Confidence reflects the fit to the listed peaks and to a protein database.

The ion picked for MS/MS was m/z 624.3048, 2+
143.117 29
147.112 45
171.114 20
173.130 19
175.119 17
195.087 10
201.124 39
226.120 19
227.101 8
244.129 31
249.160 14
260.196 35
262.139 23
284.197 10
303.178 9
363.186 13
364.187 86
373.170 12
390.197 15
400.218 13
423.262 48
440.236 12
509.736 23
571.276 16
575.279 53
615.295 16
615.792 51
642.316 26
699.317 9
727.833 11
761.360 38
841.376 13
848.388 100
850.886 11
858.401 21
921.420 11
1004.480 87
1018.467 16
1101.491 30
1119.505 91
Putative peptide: KDGVSWGQQDK (99%)
Modifications: none
Molecular formula: C53H82N16O19
Intensity explained: 58%
Order not fixed by the main ion series: G3-V4, G7-Q8
Assigned peaks: 147.112 -> y1; 262.139 -> y2; 390.197 -> y3; 575.279 -> y5; 761.360 -> y6; 848.388 -> y7; 1004.480 -> y9; 1119.505 -> y10; 244.129 -> b2; 400.218 -> b4; 858.401 -> b8; 1101.491 -> b10; 373.170 -> y3-NH3; 226.120 -> b2-H2O; 227.101 -> b2-NH3; 841.376 -> b8-NH3; 615.295 -> parent-H2O 2+; 615.792 -> parent-NH3 2+

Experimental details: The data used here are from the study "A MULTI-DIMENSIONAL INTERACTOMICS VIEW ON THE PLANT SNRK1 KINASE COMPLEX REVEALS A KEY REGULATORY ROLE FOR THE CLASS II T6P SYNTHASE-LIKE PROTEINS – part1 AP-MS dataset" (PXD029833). Sample origin: Arabidopsis thaliana. The protein sample was treated with trypsin for digestion.